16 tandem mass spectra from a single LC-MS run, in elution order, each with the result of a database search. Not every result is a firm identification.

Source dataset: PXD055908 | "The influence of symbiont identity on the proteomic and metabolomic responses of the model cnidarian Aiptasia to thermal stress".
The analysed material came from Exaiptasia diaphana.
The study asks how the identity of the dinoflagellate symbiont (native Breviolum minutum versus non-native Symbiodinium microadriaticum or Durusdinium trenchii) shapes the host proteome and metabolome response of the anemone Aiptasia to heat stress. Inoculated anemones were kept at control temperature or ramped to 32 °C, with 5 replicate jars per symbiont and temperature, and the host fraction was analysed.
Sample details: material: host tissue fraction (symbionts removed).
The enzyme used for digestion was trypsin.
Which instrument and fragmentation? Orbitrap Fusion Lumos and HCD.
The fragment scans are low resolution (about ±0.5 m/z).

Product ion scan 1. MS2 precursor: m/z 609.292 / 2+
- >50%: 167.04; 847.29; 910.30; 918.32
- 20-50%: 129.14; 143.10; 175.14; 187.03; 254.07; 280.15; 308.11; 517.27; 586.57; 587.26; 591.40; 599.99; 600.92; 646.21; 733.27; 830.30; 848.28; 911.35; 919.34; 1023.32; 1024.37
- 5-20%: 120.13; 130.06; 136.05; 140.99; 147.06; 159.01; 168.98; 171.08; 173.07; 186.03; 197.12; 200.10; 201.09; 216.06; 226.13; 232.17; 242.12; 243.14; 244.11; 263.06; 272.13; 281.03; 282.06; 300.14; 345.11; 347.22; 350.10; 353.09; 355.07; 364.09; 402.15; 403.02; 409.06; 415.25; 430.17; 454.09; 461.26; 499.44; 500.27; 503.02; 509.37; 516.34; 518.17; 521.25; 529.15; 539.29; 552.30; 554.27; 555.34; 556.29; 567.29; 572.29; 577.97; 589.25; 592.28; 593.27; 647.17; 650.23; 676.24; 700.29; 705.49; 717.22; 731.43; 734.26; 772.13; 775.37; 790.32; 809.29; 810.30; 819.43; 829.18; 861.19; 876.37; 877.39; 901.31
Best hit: EGIANSED[+57.0215]IGR (confidence 70%)
Peak identities: y(8) (918.32); y(7) (847.29); y(6) (733.27); y(1) (175.14); y(5) (646.21); b(2) (187.03); y(8) M+1 (919.34); y(4) (517.27); y(7) M+1 (848.28); y(7)-NH3 (830.30); b(3)-H2O (282.06); b(3) (300.14); y(8)-NH3 (901.31); y(6) M+1 (734.26); y(2) (232.17); a(3) (272.13); b(2)-H2O (168.98); y(4) M+1 (518.17); b(6) (572.29); y(3) (345.11); y(9)++ (516.34); y(5) M+1 (647.17); a(2) (159.01); b(4)-H2O (353.09)

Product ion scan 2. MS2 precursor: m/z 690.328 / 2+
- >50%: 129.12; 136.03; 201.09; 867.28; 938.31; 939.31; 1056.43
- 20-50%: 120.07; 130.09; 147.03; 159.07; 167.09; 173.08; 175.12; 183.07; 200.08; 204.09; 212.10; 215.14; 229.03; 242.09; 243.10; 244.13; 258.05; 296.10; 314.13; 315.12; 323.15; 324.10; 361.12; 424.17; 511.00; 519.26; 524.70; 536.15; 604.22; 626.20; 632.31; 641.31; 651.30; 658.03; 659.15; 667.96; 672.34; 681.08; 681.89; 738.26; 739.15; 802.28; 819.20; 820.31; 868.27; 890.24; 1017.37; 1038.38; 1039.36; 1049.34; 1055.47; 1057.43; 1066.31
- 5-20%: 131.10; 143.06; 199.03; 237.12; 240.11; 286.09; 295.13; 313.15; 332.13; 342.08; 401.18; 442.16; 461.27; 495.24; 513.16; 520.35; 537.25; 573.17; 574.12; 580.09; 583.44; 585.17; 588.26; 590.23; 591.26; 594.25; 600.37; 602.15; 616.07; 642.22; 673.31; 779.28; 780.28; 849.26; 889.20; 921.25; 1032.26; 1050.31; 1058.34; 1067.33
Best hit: unassigned

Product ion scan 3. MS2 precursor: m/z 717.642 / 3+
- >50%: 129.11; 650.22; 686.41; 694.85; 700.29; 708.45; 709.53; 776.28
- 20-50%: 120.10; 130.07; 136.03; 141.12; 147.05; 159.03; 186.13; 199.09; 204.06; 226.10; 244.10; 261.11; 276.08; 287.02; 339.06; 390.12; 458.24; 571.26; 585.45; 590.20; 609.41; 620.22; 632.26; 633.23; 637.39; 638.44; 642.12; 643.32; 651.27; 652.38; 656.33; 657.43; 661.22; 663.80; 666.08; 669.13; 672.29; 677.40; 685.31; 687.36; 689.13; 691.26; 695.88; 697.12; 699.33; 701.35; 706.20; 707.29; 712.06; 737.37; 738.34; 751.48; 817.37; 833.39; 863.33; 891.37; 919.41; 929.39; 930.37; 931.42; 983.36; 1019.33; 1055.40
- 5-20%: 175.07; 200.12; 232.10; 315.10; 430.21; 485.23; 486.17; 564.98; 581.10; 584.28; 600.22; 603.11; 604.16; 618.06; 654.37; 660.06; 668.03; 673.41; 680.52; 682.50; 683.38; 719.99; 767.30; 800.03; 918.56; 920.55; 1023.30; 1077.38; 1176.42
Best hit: [+57.0215]-KEDC[+57.0215]SC[+57.0215]WHNNIPYENK (confidence 85%)
Modified residues: carbamidomethylation on the N-terminus, carbamidomethylation on C4 and carbamidomethylation on C6
Taxon: Exaiptasia diaphana
Peak identities: y(1)-H2O (129.11); y(5) (650.22); b(10)++ (694.85); y(2) (261.11); imm(W) (159.03); y(1) (147.05); b(11)++ (751.48); y(5) M+1 (651.27); b(1) (186.13); y(3) (390.12); b(5) (677.40); y(5)-NH3 (633.23); imm(Y) (136.03); b(5)++ (339.06); y(5)-H2O (632.26); y(15)++ (983.36); b(4) (590.20); b(2) (315.10); b(12)++ (800.03); b(3) (430.21); b(7) (1023.30); y(9)++ (564.98)

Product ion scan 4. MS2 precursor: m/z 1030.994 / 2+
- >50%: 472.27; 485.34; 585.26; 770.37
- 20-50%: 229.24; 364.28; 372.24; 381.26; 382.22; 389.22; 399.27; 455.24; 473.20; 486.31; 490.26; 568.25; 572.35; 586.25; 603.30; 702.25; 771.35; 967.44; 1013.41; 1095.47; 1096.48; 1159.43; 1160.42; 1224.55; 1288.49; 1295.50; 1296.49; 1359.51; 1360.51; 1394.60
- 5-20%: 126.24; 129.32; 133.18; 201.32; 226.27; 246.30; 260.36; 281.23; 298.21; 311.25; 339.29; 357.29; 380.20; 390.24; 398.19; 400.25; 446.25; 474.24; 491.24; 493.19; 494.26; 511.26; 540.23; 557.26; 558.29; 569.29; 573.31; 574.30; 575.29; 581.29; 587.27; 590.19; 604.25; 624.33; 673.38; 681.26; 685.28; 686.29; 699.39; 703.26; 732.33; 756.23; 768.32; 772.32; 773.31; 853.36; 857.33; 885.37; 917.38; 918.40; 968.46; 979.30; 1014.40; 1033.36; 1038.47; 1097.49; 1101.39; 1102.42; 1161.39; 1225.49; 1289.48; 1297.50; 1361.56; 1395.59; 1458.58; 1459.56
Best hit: [+57.0215]-NGC[+57.0215]TIVAEGANM[+15.9949]PTSPGAIK (confidence 55%)
Peak identities: y(5) (485.34); y(8) (770.37); b(5)-H2O (585.26); b(4)-H2O (472.27); b(2) (229.24); b(4) (490.26); y(12) (1159.43); y(14) (1359.51); y(8) M+1 (771.35); y(6) (572.35); b(3) (389.22); y(14) M+1 (1360.51); y(5) M+1 (486.31); b(5) (603.30); b(3)-NH3 (372.24); y(12) M+1 (1160.42); b(6) (702.25); b(10)-NH3 or y(10)-H2O (1013.41); y(13) (1288.49); b(6)-NH3 (685.28); y(15) (1458.58); y(11) (1102.42); y(9) (917.38); y(15) M+1 (1459.56); a(5) (575.29); y(13) M+1 (1289.48); y(6) M+1 (573.31); b(6) M+1 (703.26); b(8)-NH3 (885.37); y(2) (260.36); b(7)-NH3 (756.23); y(7) (673.38); b(4) M+1 (491.24); b(5) M+1 (604.25); b(3) M+1 (390.24); b(6)-NH3 M+1 (686.29)

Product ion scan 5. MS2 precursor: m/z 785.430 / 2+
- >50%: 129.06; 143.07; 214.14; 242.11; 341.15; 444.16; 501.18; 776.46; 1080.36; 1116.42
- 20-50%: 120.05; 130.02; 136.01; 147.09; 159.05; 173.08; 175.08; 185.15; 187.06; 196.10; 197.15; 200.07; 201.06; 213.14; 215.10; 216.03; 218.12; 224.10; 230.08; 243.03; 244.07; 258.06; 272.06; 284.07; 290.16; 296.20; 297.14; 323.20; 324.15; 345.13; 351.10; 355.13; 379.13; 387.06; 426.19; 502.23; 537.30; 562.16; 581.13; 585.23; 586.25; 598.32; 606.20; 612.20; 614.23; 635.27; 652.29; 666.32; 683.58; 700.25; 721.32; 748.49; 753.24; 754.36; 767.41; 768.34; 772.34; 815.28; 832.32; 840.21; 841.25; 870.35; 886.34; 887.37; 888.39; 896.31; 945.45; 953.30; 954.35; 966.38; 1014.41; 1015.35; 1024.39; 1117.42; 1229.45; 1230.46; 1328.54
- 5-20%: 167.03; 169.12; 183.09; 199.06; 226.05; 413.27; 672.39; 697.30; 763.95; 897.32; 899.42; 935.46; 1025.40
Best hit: QIVITQDASLPE[+57.0215]AK (confidence 65%)
Peak identities: y(4) (501.18); y(1)-H2O (129.06); y(10) (1116.42); a(2) (214.14); b(2) (242.11); y(8)++ (444.16); p-H2O++ (776.46); b(3) (341.15); y(10) M+1 (1117.42); y(13)++ (721.32); y(8) (887.37); y(1) (147.09); y(4) M+1 (502.23); b(3)-H2O (323.20); y(11) (1229.45); y(7) (772.34); y(2) (218.12); y(11) M+1 (1230.46); a(4) (426.19); y(7)-H2O (754.36); b(2)-H2O (224.10); y(8) M+1 (888.39); b(6)-NH3 (666.32); y(8)-NH3 (870.35); b(5)-H2O (537.30); y(2)-H2O (200.07); y(12) (1328.54); y(5) (614.23)

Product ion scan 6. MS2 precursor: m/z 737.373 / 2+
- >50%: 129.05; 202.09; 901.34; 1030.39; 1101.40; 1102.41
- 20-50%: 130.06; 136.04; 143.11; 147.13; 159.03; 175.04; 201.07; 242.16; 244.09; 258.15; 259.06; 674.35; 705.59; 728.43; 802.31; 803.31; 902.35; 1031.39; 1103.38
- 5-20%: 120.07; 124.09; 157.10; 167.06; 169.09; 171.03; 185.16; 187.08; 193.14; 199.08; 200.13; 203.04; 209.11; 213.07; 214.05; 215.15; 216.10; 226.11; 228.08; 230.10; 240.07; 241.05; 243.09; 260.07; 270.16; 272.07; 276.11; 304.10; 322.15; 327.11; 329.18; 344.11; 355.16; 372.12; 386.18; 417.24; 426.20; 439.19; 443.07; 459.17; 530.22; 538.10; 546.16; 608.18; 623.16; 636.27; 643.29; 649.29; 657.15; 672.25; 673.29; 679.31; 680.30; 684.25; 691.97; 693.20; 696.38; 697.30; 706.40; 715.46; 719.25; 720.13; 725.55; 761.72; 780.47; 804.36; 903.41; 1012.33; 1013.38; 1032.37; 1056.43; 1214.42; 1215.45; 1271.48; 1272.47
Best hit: NSGLAEVQQEIER via the M+1 peak (confidence 99%)
Modified residues: none
Peak identities: y(9) (1101.40); y(9) M+1 (1102.41); y(8) (1030.39); b(2) (202.09); y(7) (901.34); y(6) (802.31); b(3) (259.06); y(8) M+1 (1031.39); y(1) (175.04); y(7) M+1 (902.35); y(5) (674.35); y(6) M+1 (803.31); b(4) (372.12); y(3) (417.24); y(2) (304.10); y(4) (546.16); b(5) (443.07); a(4) (344.11); y(11)++ (636.27); y(1)-H2O (157.10); b(4)-NH3 (355.16); y(11) (1271.48); b(10) (1056.43); y(10) (1214.42); b(5)-NH3 (426.20)

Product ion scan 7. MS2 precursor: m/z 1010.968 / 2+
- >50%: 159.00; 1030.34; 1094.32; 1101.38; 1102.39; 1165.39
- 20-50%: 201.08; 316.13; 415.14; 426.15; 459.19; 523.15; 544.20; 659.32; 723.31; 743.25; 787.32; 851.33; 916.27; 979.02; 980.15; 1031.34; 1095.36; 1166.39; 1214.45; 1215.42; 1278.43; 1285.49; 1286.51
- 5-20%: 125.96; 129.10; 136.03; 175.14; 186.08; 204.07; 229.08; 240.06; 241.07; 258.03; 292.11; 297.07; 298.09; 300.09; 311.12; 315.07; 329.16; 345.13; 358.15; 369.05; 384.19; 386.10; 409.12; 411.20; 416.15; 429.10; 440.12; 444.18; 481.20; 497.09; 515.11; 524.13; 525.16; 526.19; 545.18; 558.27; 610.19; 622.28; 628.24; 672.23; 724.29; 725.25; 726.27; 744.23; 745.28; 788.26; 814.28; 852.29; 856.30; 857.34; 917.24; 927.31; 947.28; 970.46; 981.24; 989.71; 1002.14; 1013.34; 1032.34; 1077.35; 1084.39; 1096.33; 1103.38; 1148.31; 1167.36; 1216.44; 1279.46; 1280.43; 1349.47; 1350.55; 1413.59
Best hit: DLEE[+57.0215]QALANEQTVNSM[+15.9949]R (confidence 35%); DLE[+57.0215]EQALANEQTVNSM[+15.9949]R (confidence 35%)
Same sequence; the site is what is uncertain.
Peak identities, assuming the first: y(10) (1165.39); y(9) (1094.32); b(6) (743.25); y(4) (523.15); y(10) M+1 (1166.39); y(9) M+1 (1095.36); a(2) (201.08); y(11) (1278.43); y(6) (723.31); b(4) (544.20); y(7) (851.33); y(3) (409.12); b(5) (672.23); y(1) (175.14); b(6) M+1 (744.23); y(12) (1349.47); y(5) (622.28); b(6)-H2O (725.25); b(2) (229.08); y(11) M+1 (1279.46); y(4) M+1 (524.13); y(12) M+1 (1350.55); b(3) (358.15); y(7) M+1 (852.29); b(7) (856.30); b(8) (927.31); y(6) M+1 (724.29); p-H2O++ (1002.14); y(9)-NH3 (1077.35); b(4)-H2O (526.19); b(4) M+1 (545.18)

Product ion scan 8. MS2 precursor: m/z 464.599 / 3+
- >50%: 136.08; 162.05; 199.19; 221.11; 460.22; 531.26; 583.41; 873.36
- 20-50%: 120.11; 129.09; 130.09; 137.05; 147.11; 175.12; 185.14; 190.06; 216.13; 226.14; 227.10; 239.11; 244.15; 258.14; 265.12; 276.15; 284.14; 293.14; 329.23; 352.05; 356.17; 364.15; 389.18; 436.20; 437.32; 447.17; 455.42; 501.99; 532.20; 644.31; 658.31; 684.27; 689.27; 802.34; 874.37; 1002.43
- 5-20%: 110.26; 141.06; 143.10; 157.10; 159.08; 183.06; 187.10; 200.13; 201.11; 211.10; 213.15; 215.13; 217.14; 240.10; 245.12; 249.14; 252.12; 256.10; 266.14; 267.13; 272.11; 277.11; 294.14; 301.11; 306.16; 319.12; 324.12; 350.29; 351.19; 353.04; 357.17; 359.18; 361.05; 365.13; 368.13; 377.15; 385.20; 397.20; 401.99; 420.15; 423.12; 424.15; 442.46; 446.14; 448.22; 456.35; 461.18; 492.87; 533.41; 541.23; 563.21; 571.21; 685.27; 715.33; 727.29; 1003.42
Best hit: LIYEAID[+57.0215]KLEK (confidence 65%); LIYEAIDK[+57.0215]LEK (confidence 10%)
Same sequence; the site is what is uncertain.
Peak identities, assuming the first: a(2) (199.19); imm(Y) (136.08); y(7) (873.36); y(9)++ (583.41); b(2) (227.10); y(1)-H2O (129.09); y(1) (147.11); y(3) (389.18); y(5) (689.27); y(7) M+1 (874.37); y(8) (1002.43); y(2) (276.15); y(2)-H2O (258.14); y(6) (802.34); y(6)++ (401.99)

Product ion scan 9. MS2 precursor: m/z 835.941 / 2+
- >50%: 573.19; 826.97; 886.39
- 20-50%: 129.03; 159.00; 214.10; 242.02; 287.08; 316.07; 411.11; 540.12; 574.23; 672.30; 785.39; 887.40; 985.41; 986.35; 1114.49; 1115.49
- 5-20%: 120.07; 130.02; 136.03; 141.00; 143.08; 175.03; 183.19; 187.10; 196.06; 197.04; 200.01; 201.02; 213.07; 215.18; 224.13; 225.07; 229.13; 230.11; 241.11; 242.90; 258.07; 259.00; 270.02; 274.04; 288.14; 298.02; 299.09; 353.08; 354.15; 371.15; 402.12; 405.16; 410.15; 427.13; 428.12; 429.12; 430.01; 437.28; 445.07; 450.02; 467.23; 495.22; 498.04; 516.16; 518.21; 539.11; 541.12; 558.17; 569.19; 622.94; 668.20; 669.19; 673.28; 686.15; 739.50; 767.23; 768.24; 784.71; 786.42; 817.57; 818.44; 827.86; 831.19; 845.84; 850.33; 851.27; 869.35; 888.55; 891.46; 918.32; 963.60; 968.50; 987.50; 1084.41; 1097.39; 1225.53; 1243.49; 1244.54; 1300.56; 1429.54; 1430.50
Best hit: QLE[+57.0215]EEVTLVGNNLR (confidence 60%); QLEE[+57.0215]EVTLVGNNLR (confidence 10%)
Same sequence; the site is what is uncertain.
Peak identities, assuming the first: y(8) (886.39); p-H2O++ (826.97); y(5) (573.19); y(6) (672.30); y(10) (1114.49); y(9) (985.41); y(8) M+1 (887.40); a(2) (214.10); y(7) (785.39); y(9) M+1 (986.35); b(2) (242.02); y(10) M+1 (1115.49); y(5) M+1 (574.23); b(3)-NH3 (411.11); b(4)-NH3 (540.12); y(7) M+1 (786.42); y(6) M+1 (673.28); b(2)-H2O (224.13); y(1) (175.03); b(5)-NH3 (669.19); y(11) (1243.49); y(12) (1429.54); b(3) (428.12); y(8)-NH3 or b(7)-NH3 (869.35); y(12) M+1 (1430.50); y(2) (288.14); y(2)-H2O (270.02); b(5)-H2O (668.20); y(3) (402.12); b(4)-H2O (539.11); b(4)-NH3 M+1 (541.12); y(11)-H2O (1225.53); b(6)-H2O (767.23); y(4) (516.16); b(5) (686.15); y(10)-NH3 (1097.39); b(3)-H2O (410.15)

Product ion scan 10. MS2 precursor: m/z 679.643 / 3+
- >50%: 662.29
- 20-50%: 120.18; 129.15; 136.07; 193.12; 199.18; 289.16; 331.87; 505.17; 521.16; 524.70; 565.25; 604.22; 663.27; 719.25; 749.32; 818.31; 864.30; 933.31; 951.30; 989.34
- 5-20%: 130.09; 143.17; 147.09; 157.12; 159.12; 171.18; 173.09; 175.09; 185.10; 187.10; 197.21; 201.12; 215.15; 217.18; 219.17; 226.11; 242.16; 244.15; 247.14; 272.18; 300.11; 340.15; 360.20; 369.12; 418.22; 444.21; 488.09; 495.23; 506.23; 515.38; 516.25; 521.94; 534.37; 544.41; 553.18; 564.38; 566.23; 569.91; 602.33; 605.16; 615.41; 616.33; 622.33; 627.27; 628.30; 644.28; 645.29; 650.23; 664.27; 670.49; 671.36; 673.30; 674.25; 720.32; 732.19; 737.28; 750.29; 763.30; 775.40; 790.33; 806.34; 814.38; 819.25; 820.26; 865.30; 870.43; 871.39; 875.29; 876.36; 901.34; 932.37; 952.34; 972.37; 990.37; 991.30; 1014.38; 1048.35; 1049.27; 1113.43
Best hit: YFH[+57.0215]VDVNGPSDSPFEGGR (confidence 55%); [+57.0215]-YFHVDVNGPSDSPFEGGR (confidence 20%)
Same sequence; the site is what is uncertain.
Peak identities, assuming the first: y(6) (662.29); y(7) (749.32); y(6) M+1 (663.27); b(5) (719.25); y(9) (951.30); y(5) (565.25); imm(F) (120.18); y(8) (864.30); y(6)++ (331.87); b(6) (818.31); b(8) (989.34); imm(Y) (136.07); b(4) (604.22); b(3) (505.17); y(3) (289.16); y(10)++ (524.70); y(7) M+1 (750.29); y(4) (418.22); b(7) (932.37); b(5) M+1 (720.32); y(1) (175.09); y(10) (1048.35); y(8) M+1 (865.30); y(9) M+1 (952.34); b(8) M+1 (990.37); b(8)-NH3 (972.37); y(5) M+1 (566.23); b(6) M+1 (819.25); b(8)++ (495.23); b(5)++ (360.20); y(6)-H2O (644.28); y(10) M+1 (1049.27); y(11)++ (553.18)

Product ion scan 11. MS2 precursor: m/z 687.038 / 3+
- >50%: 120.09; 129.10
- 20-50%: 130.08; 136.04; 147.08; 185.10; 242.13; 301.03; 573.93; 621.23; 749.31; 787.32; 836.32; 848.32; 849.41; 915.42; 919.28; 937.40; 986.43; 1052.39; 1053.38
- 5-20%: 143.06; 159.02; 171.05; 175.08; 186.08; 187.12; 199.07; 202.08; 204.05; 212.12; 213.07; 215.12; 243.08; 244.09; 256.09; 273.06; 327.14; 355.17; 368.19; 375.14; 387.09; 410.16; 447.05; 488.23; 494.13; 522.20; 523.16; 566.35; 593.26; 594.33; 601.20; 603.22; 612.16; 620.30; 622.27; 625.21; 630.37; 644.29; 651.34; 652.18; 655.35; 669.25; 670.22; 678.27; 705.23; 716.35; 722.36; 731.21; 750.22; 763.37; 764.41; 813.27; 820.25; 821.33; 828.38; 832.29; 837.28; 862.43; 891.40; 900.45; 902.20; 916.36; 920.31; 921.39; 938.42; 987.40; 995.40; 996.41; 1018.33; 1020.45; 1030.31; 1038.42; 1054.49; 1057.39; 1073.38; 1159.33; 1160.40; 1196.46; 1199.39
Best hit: LKPGGYFVGTTTNAYELVK via the M+1 peak (confidence 99%)
Modified residues: none
Taxon: Exaiptasia diaphana
Peak identities: y(1)-H2O (129.10); imm(F) (120.09); b(2) (242.13); b(9) (919.28); y(1) (147.08); y(7) (836.32); y(8) (937.40); imm(Y) (136.04); b(7) (763.37); b(9) M+1 (920.31); y(5) (651.34); y(4) (488.23); y(6) (722.36); y(8) M+1 (938.42); y(7) M+1 (837.28); y(9) (1038.42); y(11) (1196.46); b(10) (1020.45); b(8) (862.43); b(7) M+1 (764.41)

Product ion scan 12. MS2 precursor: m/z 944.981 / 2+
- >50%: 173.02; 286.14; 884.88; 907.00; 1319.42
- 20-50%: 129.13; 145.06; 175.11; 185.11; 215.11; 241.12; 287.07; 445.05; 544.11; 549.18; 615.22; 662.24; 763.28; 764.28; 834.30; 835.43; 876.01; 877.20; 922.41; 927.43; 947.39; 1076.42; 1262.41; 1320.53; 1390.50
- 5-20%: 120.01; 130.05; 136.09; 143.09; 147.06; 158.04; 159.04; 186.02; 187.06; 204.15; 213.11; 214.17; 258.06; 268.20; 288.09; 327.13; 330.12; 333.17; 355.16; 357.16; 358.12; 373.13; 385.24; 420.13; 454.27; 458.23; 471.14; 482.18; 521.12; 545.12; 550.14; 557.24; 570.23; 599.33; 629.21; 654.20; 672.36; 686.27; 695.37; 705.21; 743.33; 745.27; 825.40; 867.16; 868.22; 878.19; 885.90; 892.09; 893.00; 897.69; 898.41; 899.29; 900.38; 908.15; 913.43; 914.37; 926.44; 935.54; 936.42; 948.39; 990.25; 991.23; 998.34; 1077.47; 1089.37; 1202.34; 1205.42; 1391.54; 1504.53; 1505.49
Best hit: TALVNAGGEELATLSEE[+57.0215]K (confidence 45%); TALVNAGGEELATLSE[+57.0215]EK (confidence 25%)
Same sequence; the site is what is uncertain.
Peak identities, assuming the first: b(3) (286.14); b(2) (173.02); y(12) (1319.42); y(4) (549.18); y(6) (763.28); y(7) (834.30); y(1)-H2O (129.13); y(3)-NH3 (445.05); y(8) (947.39); y(5) (662.24); y(9) (1076.42); y(12) M+1 (1320.53); y(7) M+1 (835.43); y(6) M+1 (764.28); y(11) (1262.41); a(2) (145.06); y(13) (1390.50); b(4) (385.24); b(5)-NH3 (482.18); y(14) (1504.53); a(4) (357.16); b(6) (570.23); y(4) M+1 (550.14); y(14) M+1 (1505.49); a(3) (258.06); y(2) (333.17); a(5) (471.14); y(8) M+1 (948.39); y(13) M+1 (1391.54); y(6)-H2O (745.27); y(10) (1205.42); y(1) (147.06); y(9) M+1 (1077.47); a(7) (599.33)

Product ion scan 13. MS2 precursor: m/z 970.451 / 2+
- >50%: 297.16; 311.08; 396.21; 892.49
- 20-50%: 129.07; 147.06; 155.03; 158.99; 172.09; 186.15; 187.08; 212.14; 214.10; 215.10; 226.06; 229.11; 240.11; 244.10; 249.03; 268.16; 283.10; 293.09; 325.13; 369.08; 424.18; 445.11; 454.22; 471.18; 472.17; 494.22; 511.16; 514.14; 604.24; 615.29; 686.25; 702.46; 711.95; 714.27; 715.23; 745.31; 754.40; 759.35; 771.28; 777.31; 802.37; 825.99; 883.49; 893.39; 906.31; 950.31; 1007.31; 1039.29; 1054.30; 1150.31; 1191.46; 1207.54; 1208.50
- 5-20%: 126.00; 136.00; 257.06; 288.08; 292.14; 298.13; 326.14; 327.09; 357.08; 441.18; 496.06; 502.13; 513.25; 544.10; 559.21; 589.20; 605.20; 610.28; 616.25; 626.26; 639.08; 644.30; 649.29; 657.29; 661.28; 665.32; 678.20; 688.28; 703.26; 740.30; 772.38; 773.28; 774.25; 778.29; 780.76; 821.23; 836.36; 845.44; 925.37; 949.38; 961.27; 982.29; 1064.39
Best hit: VGPGLGEYQFDKE[+57.0215]TLDD (confidence 25%); VGPGLGEYQFDKETLD[+57.0215]D (confidence 20%); VGPGLGEYQFDKETLDD[+57.0215] (confidence 10%)
Same sequence; the site is what is uncertain.
Peak identities, assuming the first: y(15)++ or y(7) (892.49); a(5) (396.21); b(4) (311.08); a(2) (129.07); y(6) (777.31); b(5) (424.18); y(8) (1039.29); a(4) (283.10); y(2) (249.03); b(4)-H2O (293.09); y(4)-H2O (445.11); a(3) (226.06); imm(Y) (136.00); b(7) (610.28); y(5) (649.29); y(6) M+1 (778.29)

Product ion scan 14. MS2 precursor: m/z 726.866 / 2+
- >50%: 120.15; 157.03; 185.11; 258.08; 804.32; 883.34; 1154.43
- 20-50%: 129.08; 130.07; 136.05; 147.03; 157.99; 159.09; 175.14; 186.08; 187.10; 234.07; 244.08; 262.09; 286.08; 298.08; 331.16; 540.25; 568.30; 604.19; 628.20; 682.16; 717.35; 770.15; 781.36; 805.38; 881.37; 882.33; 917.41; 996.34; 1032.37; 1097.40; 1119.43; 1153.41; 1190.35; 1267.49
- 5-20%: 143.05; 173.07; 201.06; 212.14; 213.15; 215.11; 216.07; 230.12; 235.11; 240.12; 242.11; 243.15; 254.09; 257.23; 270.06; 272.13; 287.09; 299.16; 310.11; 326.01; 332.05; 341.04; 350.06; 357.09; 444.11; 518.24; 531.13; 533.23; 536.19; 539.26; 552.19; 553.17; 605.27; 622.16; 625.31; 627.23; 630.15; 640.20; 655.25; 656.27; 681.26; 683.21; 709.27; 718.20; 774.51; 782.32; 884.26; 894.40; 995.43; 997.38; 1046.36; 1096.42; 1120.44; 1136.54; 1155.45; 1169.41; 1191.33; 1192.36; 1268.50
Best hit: ADFSDISIAD[+57.0215]LTK (confidence 75%)
Peak identities: imm(F) (120.15); y(7) (804.32); y(1)-H2O (129.08); a(2) (159.09); y(9) (1032.37); y(7) M+1 (805.38); y(5) (604.19); y(1) (147.03); y(10) (1119.43); y(8) (917.41); y(6) (717.35); y(4) (533.23); y(10) M+1 (1120.44); b(5) (536.19)

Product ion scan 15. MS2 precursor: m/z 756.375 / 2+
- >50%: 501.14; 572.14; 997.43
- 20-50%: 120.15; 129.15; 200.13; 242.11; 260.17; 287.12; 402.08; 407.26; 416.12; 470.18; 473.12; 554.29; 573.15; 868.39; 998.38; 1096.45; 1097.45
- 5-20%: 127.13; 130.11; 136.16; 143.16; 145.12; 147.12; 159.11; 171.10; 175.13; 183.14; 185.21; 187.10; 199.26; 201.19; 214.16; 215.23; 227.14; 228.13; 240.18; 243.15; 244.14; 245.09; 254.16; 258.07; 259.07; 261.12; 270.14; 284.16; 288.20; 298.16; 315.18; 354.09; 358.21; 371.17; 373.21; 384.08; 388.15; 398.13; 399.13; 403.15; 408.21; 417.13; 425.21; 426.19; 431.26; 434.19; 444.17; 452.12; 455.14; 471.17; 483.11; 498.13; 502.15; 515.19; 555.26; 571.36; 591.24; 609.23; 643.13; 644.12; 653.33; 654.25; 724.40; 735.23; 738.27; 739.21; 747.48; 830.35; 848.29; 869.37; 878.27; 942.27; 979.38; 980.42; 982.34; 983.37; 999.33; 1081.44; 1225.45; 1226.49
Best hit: D[+57.0215]NEVESQVFFLK (confidence 50%); [+57.0215]-DNEVESQVFFLK (confidence 20%)
Same sequence; the site is what is uncertain.
Peak identities, assuming the first: y(8) (997.43); b(3) (416.12); b(2) (287.12); y(9) (1096.45); y(7) (868.39); y(8) M+1 (998.38); y(4) (554.29); y(2)-H2O (242.11); imm(F) (120.15); y(3) (407.26); y(9) M+1 (1097.45); y(2) (260.17); y(1) (147.12); y(7) M+1 (869.37); a(1) (145.12); b(3)-NH3 (399.13); y(5) (653.33); b(3) M+1 (417.13); b(4) (515.19); b(3)-H2O (398.13); y(4) M+1 (555.26); a(2) (259.07); a(3) (388.15); b(4)-NH3 (498.13); p-H2O++ (747.48); b(2)-NH3 (270.14)

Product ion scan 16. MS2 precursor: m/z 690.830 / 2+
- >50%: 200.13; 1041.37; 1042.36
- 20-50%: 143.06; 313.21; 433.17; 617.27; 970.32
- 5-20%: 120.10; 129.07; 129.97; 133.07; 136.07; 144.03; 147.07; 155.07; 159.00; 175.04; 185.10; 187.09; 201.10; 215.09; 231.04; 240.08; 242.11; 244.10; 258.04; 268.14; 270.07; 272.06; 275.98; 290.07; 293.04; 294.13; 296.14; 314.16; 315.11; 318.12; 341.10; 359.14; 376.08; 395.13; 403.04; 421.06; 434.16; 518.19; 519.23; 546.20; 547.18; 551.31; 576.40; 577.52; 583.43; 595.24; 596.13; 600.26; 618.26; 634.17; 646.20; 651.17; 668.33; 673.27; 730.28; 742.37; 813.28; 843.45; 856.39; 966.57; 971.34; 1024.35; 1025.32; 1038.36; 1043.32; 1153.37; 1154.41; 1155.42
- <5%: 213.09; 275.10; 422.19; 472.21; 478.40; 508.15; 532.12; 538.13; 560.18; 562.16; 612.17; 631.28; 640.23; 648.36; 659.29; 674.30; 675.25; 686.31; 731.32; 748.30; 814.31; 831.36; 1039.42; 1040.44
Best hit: [+57.0215]-LFDIALTEQC[+57.0215]N (confidence 35%)
Peak identities: b(3) (433.17); a(1) (143.06); b(5) (617.27); b(4) (546.20); y(2) (293.04); y(1) (133.07); imm(F) (120.10); b(5) M+1 (618.26); a(2) (290.07); a(4) (518.19); b(3) M+1 (434.16); b(4) M+1 (547.18); y(5) (651.17); b(6) (730.28); b(2) (318.12); y(3) (421.06); y(5)-NH3 (634.17); y(2)-NH3 (275.98); b(7) (831.36); y(4)-H2O (532.12)